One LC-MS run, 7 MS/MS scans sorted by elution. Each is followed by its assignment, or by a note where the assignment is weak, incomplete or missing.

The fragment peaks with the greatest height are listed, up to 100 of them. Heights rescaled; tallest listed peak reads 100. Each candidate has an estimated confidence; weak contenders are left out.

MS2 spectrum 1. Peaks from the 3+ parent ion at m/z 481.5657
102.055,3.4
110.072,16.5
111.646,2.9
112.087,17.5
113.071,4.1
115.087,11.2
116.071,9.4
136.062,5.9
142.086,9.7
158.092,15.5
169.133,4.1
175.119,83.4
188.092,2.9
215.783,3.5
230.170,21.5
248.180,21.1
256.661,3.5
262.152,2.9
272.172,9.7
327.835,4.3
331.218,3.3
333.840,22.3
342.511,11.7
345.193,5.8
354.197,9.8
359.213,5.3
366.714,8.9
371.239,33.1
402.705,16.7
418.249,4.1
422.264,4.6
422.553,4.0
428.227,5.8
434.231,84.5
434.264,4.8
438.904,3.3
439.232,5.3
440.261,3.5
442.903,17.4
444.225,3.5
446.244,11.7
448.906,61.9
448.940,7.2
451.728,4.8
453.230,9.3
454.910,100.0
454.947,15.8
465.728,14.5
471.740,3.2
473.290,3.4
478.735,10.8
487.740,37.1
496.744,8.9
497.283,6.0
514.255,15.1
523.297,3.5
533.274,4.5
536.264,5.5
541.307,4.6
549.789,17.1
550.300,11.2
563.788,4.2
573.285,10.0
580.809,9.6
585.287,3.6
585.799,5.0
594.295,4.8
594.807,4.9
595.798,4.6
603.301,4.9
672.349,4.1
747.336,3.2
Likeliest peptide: (tmt)-ESSRDTS(ph)PVR [0.95]; alternatively (tmt)-ESSRDT(ph)SPVR [0.05]
Calculated monoisotopic mass: 1441.6765 Da | Cleavages seen: 8 of 9
Annotation (first sequence): y(1) 175.119 | prec-H3PO4+++ 448.906 | b(7)-H3PO4++ 487.740 | y(3) 371.239 | intact tag 230.170 | imm R-NH3 112.087 | b(5)++ 402.705 | y(1)-NH3 158.092 | b(2) 446.244 | b(6)++ 453.230 | b(4)++ 345.193 | b(8)-H3PO4++ 536.264 | b(1) 359.213 | b(9)-H3PO4++ 585.799 | y(5)-H3PO4 541.307 | b(3) 533.274 | b(4)-NH3 672.349 | a(2) 418.249 | b(6)-H2O++ 444.225 | y(4)-H3PO4 440.261 | imm E 102.055 | a(1) 331.218

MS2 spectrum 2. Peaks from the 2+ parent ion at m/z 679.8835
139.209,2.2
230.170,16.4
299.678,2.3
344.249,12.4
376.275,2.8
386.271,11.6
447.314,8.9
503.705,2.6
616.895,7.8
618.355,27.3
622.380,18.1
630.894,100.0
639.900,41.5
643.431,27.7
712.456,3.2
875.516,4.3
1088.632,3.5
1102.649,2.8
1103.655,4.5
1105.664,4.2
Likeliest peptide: (tmt)-RYS(ph)PVAK(tmt) [0.99]
Calculated monoisotopic mass: 1357.7525 Da | Cleavages seen: 4 of 6
Annotation: prec-H3PO4++ 630.894 | y(4) 643.431 | b(3)-H3PO4 618.355 | intact tag 230.170 | b(1) 386.271 | y(2) 447.314 | y(6)-H3PO4 875.516 | y(5)-H3PO4 712.456 | y(1) 376.275

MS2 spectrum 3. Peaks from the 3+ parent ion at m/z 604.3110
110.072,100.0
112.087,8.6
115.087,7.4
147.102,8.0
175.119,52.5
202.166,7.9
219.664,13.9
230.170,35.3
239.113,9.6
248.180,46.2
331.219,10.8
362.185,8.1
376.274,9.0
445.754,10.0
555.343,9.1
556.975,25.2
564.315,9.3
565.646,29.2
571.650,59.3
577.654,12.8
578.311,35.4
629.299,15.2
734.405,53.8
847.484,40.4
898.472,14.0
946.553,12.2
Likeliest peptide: (tmt)-FSNVGLVHTS(ph)ERR [0.65]; alternatively (tmt)-FSNVGLVHT(ph)SERR [0.35]
Annotation (first sequence): imm H 110.072 | prec-H3PO4+++ 571.650 | b(5) 734.405 | y(1) 175.119 | b(6) 847.484 | b(3) 578.311 | intact tag 230.170 | b(7) 946.553 | y(2) 331.219 | int HT 239.113 | imm R-NH3 112.087

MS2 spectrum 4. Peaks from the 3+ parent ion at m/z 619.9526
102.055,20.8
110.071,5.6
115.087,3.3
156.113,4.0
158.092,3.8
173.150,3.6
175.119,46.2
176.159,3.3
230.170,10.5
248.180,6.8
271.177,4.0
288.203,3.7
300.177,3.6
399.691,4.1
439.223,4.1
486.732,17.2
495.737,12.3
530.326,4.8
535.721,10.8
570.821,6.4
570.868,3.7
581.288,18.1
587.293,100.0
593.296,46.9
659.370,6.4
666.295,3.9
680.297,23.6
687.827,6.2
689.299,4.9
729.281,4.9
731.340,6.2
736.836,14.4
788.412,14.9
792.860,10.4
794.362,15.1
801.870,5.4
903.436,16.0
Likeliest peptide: (tmt)-S(ph)SGREEDEEELLR [0.80]; alternatively (tmt)-SS(ph)GREEDEEELLR [0.15]
Annotation (first sequence): prec-H3PO4+++ 587.293 | y(1) 175.119 | b(4)-NH3 680.297 | imm E 102.055 | b(7)-H3PO4++ 486.732 | y(7) 903.436 | y(6) 788.412 | b(11)-H3PO4++ 736.836 | b(7)++ 535.721 | intact tag 230.170 | y(5) 659.370 | y(11)++ 687.827 | y(12)++ 731.340 | b(10)++ 729.281 | y(4) 530.326 | y(2)-NH3 271.177 | y(1)-NH3 158.092 | y(2) 288.203 | b(4)-H3PO4++ 300.177

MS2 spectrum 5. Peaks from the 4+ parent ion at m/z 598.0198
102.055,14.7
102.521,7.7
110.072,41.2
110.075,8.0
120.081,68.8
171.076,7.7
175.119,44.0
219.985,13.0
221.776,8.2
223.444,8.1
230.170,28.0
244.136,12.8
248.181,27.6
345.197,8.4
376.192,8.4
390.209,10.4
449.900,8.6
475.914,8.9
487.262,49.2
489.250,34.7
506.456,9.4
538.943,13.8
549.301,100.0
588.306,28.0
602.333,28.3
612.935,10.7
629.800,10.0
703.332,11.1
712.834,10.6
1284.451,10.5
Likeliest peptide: (tmt)-DSGLEDGRES(ph)PSFDTPSQR [0.60]; alternatively (tmt)-DSGLEDGRESPS(ph)FDTPSQR [0.25]
Annotation (first sequence): imm F 120.081 | y(4) 487.262 | y(1) 175.119 | b(3) 489.250 | b(4) 602.333 | y(5) 588.306 | intact tag 230.170 | imm E 102.055 | y(4)++ 244.136 | y(6) 703.332 | y(3) 390.209 | b(1) 345.197

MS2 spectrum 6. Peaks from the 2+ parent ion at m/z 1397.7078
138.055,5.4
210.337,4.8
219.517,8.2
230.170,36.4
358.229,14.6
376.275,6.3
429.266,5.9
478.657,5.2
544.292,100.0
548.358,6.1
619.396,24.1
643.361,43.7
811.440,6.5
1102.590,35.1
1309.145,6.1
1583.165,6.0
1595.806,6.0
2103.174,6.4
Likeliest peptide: (tmt)-QADVPAAVTDAAATT(ph)PAAEDAATK(tmt) [0.60]; alternatively (tmt)-QADVPAAVT(ph)DAAATTPAAEDAATK(tmt) [0.20]; alternatively (tmt)-QADVPAAVTDAAAT(ph)TPAAEDAATK(tmt) [0.10]
Annotation (first sequence): b(3) 544.292 | b(4) 643.361 | intact tag 230.170 | y(9) 1102.590 | y(4) 619.396 | b(1) 358.229 | b(6) 811.440 | y(1) 376.275 | y(3) 548.358 | b(2) 429.266

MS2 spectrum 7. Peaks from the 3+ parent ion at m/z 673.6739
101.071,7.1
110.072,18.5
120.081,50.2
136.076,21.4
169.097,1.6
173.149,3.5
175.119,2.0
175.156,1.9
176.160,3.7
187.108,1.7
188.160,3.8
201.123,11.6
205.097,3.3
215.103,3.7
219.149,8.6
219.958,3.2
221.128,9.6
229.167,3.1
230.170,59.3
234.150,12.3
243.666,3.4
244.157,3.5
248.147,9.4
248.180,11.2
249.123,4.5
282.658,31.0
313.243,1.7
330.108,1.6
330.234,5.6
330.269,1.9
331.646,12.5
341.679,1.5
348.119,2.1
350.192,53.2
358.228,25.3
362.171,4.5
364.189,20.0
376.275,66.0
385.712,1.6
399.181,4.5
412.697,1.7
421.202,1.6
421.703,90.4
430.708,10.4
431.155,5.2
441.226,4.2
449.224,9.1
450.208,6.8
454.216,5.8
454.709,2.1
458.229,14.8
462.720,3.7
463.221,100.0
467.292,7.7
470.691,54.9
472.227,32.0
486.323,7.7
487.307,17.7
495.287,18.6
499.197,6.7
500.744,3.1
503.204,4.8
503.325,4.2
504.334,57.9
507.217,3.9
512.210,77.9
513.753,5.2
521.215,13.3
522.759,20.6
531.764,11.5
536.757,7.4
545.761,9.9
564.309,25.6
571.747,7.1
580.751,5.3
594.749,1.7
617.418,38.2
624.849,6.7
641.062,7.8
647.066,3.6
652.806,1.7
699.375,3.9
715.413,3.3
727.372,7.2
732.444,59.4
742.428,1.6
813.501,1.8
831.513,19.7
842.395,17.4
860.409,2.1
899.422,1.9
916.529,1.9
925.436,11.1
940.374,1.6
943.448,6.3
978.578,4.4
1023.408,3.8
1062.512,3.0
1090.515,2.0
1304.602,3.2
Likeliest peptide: (tmt)-QHS(ph)YDTFVDLQK(tmt) [0.99]
Calculated monoisotopic mass: 2017.9916 Da | Cleavages seen: 10 of 11
Annotation: int DTFV 463.221 | b(5)-H3PO4++ 421.703 | b(6)-H2O++ 512.210 | y(1) 376.275 | y(4) 732.444 | intact tag 230.170 | y(2) 504.334 | b(5)++ 470.691 | imm F 120.081 | y(3) 617.418 | b(6)-H3PO4++ 472.227 | b(3)-H3PO4++ 282.658 | b(3)-H3PO4 564.309 | b(1) 358.228 | imm Y 136.076 | b(4)-H3PO4++ 364.189 | y(5) 831.513 | b(2) 495.287 | imm H 110.072 | y(2)-NH3 487.307 | b(5)-H3PO4 842.395 | b(6)++ 521.215 | b(3)++ 331.646 | b(7)-H3PO4++ 545.761 | int TF-CO 221.128 | b(2)++ 248.147 | a(2) 467.292 | y(2)-H2O 486.323 | b(4)-H3PO4 727.372 | imm Q 101.071 | b(6)-H3PO4 943.448 | a(1) 330.234 | int TF 249.123 | int FVD 362.171 | y(6) 978.578 | b(6)-H2O 1023.408 | int VD 215.103 | y(2)-NH3++ 244.157 | y(4)-NH3 715.413 | b(9)-H3PO4 1304.602 | b(7)-H3PO4 1090.515 | y(5)-H2O 813.501 | b(9)-H3PO4++ 652.806 | b(7)++ 594.749 | int VD-CO 187.108 | b(5) 940.374

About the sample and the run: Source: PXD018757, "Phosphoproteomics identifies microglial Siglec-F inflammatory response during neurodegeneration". Species: Mus musculus. Urea lysis, trypsin digestion, TMT 6/10-plex labelling, pTyr IP plus IMAC, pSer/pThr motif IP, high-pH fractionation, Fe-NTA; nanoLC-MS/MS on Q Exactive Plus/HF-X Orbitrap, HCD. Sample details: method: TMT labelled, phosphopeptide enrichment, LC-MS/MS. Digestion enzyme: trypsin. Fragmentation | HCD.